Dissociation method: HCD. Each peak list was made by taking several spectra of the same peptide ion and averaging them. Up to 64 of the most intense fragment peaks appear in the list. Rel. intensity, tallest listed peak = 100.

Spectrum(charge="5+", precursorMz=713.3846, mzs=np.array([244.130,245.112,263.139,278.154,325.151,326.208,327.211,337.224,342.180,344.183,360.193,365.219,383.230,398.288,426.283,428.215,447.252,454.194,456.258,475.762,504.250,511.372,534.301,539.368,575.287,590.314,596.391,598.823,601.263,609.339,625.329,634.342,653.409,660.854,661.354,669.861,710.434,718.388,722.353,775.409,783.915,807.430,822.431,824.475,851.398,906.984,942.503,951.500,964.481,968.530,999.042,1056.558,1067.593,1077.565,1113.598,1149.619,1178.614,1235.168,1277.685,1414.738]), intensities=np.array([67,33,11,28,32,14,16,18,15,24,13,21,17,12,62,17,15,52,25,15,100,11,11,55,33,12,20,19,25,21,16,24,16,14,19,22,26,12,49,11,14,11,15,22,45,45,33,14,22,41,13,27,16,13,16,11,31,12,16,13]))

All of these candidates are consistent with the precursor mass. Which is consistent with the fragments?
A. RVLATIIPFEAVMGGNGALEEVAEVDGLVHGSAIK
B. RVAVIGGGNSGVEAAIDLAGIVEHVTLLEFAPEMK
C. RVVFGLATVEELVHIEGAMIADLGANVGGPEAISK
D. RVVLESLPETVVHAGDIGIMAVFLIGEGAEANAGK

RVAVIGGGNSGVEAAIDLAGIVEHVTLLEFAPEMK, listed as B. Matching the b and y ions to the spectrum gives 2 for A, 29 for B, 1 for C and 1 for D.

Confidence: high
Peak assignments: 244.130 internal SGV; 278.154 y2; 327.211 b3; 398.288 a4; 426.283 b4; 447.252 b10-H2O++; 456.258 b10++; 475.762 b11-H2O++; 504.250 y4; 511.372 a5; 534.301 b12++; 539.368 b5; 575.287 y5; 590.314 b13-NH3++; 596.391 b6; 598.823 b13++; 634.342 b14++; 653.409 b7; 660.854 b15-H2O++; 661.354 b15-NH3++; 669.861 b15++; 710.434 b8; 722.353 y6; 775.409 b17-NH3++; 783.915 b17++; 824.475 b9; 851.398 y7; 906.984 y16++; 942.503 y17++; 951.500 b11-NH3; 964.481 y8; 968.530 b11; 999.042 y18++; 1056.558 y19++; 1067.593 b12; 1077.565 y9; 1178.614 y10; 1235.168 b26-NH3++; 1277.685 y11; 1414.738 y12